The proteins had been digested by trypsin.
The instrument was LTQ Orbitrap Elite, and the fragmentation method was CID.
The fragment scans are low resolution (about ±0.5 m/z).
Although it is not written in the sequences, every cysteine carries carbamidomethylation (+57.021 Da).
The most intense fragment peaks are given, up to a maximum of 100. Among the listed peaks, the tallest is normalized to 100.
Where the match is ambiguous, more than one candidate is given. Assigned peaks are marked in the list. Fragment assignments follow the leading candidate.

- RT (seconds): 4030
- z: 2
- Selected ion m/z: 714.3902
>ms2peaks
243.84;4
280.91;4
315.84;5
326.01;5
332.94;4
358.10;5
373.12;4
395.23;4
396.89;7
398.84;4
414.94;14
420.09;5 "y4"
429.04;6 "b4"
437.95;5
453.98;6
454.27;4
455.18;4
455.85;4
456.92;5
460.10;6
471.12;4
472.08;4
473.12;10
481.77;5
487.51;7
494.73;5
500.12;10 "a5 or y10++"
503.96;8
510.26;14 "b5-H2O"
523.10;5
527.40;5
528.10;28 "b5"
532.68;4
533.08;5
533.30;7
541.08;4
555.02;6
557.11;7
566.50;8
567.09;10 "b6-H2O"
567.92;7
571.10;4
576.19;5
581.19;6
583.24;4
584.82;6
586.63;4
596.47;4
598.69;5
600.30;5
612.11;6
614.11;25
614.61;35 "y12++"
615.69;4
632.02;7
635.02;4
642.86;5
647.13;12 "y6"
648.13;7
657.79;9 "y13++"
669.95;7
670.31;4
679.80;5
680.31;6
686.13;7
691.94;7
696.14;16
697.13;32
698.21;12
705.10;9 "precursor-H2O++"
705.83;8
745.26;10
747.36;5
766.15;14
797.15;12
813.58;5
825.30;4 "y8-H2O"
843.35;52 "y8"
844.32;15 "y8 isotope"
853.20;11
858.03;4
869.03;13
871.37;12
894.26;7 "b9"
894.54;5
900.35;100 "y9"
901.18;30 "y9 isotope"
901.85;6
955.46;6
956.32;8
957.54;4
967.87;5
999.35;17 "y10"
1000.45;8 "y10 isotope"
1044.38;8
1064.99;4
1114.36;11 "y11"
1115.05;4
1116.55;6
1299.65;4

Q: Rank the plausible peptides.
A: LSIDVGPVINDSAK
Estimated probability: 0.99